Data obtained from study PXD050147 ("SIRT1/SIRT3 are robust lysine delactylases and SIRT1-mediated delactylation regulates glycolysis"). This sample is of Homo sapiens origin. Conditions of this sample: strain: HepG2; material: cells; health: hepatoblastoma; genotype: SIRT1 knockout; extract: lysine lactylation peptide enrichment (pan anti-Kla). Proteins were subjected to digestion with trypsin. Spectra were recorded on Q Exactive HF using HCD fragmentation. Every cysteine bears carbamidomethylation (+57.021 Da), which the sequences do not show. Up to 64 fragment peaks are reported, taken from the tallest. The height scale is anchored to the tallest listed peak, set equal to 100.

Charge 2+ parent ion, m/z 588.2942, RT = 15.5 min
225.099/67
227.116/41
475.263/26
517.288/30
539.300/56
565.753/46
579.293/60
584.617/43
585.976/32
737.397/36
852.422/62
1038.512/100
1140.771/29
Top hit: HSVDFK[+72.0211]QSR [85%]
PTMs: lactylation on K6
Chemical formula: C50H78N16O17
Precursor mass error: +0.6 ppm
Backbone bonds with an ion: 4 of 8
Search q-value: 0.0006
Protein match: Transcription factor ETV6 (ETV6, P41212)
Residues: 283-291
Taxon: Homo sapiens
Order taken from the database: F5-R9
Peak labels:
225.10,b2
579.29,precursor-H2O^2
737.40,y5
852.42,y6
1038.51,y8